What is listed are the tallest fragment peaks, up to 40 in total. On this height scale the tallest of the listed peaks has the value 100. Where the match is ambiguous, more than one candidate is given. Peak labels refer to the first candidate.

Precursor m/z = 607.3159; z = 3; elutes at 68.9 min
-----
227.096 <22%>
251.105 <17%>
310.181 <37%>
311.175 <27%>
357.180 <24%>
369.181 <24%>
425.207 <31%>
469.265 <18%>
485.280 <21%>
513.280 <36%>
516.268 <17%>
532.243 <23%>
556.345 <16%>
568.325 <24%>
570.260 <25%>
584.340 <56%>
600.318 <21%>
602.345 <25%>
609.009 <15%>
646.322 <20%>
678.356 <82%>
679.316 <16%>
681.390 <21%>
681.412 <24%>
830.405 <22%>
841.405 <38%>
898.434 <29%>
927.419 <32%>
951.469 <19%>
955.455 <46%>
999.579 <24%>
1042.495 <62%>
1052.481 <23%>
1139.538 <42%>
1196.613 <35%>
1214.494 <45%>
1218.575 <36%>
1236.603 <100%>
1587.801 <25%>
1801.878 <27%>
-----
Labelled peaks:
  310.181 y2
  357.180 int(QDL)
  369.181 int(GPVD)
  425.207 y3
  584.340 b5
  600.318 b12++
  678.356 y6
  681.390 b6
  841.405 y7
  898.434 y8
  955.455 y9
  1042.495 y10
  1139.538 y11
  1218.575 y12-H2O
  1236.603 y12
Possible peptides:
- VKQDLPPSGGYGPVDYK (prob. 0.99)
Mods: none; Share of listed intensity explained: 52%; Protein: NADH dehydrogenase [ubiquinone] 1 alpha subcomplex subunit 13 (ndufa13.L, Q66KN4); Location: 6-22; Neutral mass: 1818.926 Da; Stretches of unproven order: V1-L5, P13-V14, Y16-K17

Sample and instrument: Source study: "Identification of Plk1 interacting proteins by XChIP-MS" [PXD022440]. Taxonomy: Xenopus laevis. Experimental condition: material: chromatin immunoprecipitate from sperm nuclei replicated in egg extract; extract: formaldehyde cross-linked chromatin immunoprecipitation, in-gel tryptic digest. The sample was digested using trypsin. Tandem mass spectra were obtained on TripleTOF 4600.